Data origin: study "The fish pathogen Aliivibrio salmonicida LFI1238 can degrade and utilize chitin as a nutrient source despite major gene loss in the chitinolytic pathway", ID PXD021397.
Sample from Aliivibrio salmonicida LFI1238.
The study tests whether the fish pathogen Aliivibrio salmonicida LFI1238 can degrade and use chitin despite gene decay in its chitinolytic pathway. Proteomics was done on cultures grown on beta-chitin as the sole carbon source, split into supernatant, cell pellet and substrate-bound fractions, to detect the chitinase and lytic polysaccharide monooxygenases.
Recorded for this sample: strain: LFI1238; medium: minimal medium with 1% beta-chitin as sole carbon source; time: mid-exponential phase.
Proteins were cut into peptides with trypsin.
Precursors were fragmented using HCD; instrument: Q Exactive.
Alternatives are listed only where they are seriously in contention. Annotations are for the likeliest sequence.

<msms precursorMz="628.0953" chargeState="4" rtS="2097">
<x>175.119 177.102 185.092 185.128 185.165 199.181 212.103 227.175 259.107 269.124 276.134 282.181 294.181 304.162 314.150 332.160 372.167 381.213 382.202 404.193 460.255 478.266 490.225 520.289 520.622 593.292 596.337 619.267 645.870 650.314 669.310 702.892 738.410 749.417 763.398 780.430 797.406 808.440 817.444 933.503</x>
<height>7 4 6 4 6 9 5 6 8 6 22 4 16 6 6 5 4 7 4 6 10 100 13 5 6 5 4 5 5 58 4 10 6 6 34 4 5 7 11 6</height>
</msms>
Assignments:
294.181 → y2
381.213 → y3
478.266 → y4
593.292 → y5
650.314 → y6
763.398 → y7
382.202 → y7 2+
933.503 → y9
276.134 → b2
404.193 → b3
669.310 → b6
797.406 → b7
596.337 → b11 2+
645.870 → b12 2+
702.892 → b14 2+
738.410 → b15 2+
817.444 → b17 2+
460.255 → y4-H2O
259.107 → b2-NH3
808.440 → b17-H2O 2+
185.092 → internal PS
185.128 → internal LA
199.181 → internal LI-CO
227.175 → internal LI
282.181 → internal PLA
314.150 → internal PSF-H2O
332.160 → internal PSF
Likeliest peptide: FQQAGHKPLALVGGATGLIGDPSFK - 99%
PTMs: none
Monoisotopic mass: 2508.3489 Da
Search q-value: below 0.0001
From protein: Tyrosine--tRNA ligase (tyrS, B6EHW3)
Neutral mass: 2508.352 Da
Order not shown by the fragments: F1-Q2, A4-H6, P8-L11, F24-K25